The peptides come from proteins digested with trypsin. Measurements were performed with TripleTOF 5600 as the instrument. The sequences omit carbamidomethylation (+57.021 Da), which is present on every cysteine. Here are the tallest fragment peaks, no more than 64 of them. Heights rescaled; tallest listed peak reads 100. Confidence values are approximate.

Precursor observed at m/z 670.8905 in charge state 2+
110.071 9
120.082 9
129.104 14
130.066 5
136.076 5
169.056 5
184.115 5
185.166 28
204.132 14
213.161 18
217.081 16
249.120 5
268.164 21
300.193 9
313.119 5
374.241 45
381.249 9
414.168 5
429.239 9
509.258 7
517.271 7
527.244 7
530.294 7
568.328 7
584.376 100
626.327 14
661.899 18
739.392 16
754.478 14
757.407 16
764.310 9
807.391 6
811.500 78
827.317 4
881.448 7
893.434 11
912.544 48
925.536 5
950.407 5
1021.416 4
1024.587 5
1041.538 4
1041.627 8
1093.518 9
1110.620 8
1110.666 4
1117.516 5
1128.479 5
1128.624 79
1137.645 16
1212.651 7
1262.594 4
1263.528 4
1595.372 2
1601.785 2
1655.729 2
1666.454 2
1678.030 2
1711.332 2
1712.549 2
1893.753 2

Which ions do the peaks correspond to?
204.13 = y2 +GK, 374.24 = y4 +GI, 584.38 = y6 +PI, 754.48 = y8 +GI, 811.50 = y9 +G, 912.54 = y10 +T, 1128.62 = y12 +SE, 213.16 = b2 +VL, 300.19 = b3 +S, 429.24 = b4 +E, 757.41 = b8, 1024.59 = b11 +PIG, 1137.65 = b12 +I, 1110.62 = y12-H2O, 739.39 = b8-H2O, 185.17 = a2, 661.90 = p-H2O^2, 217.08 = internal SE, 268.16 = internal GIP, 381.25 = internal GIPI

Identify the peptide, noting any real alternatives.
VLSETGGIPIGIGK
P(correct): 0.99